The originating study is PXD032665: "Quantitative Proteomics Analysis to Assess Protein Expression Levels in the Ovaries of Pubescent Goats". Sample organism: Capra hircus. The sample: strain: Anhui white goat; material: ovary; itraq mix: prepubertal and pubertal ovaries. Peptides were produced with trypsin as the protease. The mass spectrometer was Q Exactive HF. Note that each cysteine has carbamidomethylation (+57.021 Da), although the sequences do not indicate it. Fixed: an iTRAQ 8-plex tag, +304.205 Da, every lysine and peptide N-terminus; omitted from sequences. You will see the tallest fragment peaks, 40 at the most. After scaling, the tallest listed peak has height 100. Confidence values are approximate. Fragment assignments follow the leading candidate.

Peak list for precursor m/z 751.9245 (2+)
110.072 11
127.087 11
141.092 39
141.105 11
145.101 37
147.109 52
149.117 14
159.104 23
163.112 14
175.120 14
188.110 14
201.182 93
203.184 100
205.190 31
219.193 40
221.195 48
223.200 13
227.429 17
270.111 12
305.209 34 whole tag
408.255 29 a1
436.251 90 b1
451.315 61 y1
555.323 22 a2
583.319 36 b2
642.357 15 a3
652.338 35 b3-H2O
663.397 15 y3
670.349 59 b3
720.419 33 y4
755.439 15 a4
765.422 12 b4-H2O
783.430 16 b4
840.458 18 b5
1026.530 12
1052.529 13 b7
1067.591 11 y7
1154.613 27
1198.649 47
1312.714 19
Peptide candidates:
1. MFSIGPDK [very high]
Modifications: only the fixed ones
Error: -5.3 ppm
Explained intensity: 43%
Precursor neutral mass: 1501.834 Da
Order not shown by the fragments: P6-D7